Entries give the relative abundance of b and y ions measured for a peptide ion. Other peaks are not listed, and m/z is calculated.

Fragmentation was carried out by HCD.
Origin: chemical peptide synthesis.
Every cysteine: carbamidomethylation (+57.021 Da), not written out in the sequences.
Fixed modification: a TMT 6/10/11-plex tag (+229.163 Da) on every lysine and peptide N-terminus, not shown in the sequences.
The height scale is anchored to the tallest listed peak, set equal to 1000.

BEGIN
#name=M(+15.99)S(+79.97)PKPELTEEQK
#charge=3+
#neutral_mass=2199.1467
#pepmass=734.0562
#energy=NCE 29
(828.9822, 1000) "y10^2+",
(499.7610, 280) "b4^2+",
(1202.6466, 230) "y8",
(376.2757, 140) "y1",
(504.3343, 120) "y2",
(863.4672, 120) "y5",
(544.2040, 110) "b2",
(633.3769, 90) "y3",
(762.4195, 80) "y4",
(976.5513, 70) "y6",
(612.8087, 50) "b6^2+",
(377.2056, 40) "b1",
(669.3506, 30) "b7^2+",
(601.8270, 20) "y8^2+",
(784.3958, 20) "b9^2+",
(780.4559, 10) "y9^2+",
(848.9171, 10) "b10^2+",
(912.4814, 10) "y11^2+"
END

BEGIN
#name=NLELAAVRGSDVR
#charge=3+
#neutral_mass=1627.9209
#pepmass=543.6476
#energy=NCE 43
(274.1874, 1000) "y2",
(175.1190, 280) "y1",
(678.3777, 170) "b11^2+",
(586.3398, 160) "b3",
(344.2131, 110) "b1",
(457.2972, 80) "b2",
(699.4238, 70) "b4",
(770.4610, 60) "b5",
(533.2678, 40) "y5",
(841.4981, 40) "b6",
(548.8375, 20) "b8^2+",
(620.8642, 10) "b10^2+",
(940.5665, 10) "b7"
END

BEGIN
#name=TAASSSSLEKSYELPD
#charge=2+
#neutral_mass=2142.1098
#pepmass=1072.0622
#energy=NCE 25
(957.0170, 1000) "b14^2+",
(900.4750, 320) "b13^2+",
(1063.5469, 110) "b9",
(835.9537, 70) "b12^2+",
(710.9060, 40) "b10^2+",
(754.4221, 40) "b11^2+",
(1005.5434, 40) "b15^2+",
(231.0975, 30) "y2",
(1080.5775, 30) "y7",
(331.2179, 20) "b1",
(402.2550, 20) "b2",
(473.2921, 20) "b3",
(560.3242, 20) "b4",
(647.3562, 10) "b5",
(734.3882, 10) "b6"
END

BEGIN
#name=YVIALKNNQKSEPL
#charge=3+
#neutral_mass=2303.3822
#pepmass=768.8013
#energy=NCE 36
(393.2336, 1000) "b1",
(492.3019, 864) "b2",
(605.3860, 576) "b3",
(676.4232, 561) "b4",
(229.1547, 546) "y2",
(573.8862, 258) "b6^2+",
(789.5072, 227) "b5",
(907.0510, 227) "y12^2+",
(687.9291, 212) "b8^2+",
(850.5090, 212) "y11^2+",
(751.9584, 167) "b9^2+",
(956.5852, 167) "y13^2+",
(1038.6246, 167) "b12^2+",
(802.4872, 152) "y5",
(1158.6316, 152) "y8",
(758.4484, 136) "y9^2+",
(630.9077, 121) "b7^2+",
(814.9904, 121) "y10^2+",
(930.5458, 121) "y6",
(1044.5887, 106) "y7",
(132.1019, 45) "y1"
END

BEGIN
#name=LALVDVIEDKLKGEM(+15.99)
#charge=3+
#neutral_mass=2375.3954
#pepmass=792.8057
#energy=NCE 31
(590.3622, 1000) "y6^2+",
(741.4708, 772) "b5",
(818.4732, 649) "y10^2+",
(343.2543, 421) "b1",
(1197.6929, 351) "b9",
(414.2914, 316) "b2",
(527.3754, 298) "b3",
(1017.5815, 263) "y14^2+",
(626.4438, 246) "b4",
(647.8757, 246) "y7^2+",
(777.9790, 228) "b10^2+",
(834.5211, 228) "b11^2+",
(712.3970, 158) "y8^2+",
(840.5392, 158) "b6",
(166.0532, 105) "y1",
(709.3752, 105) "y4",
(925.5209, 105) "y12^2+",
(982.0629, 105) "y13^2+"
END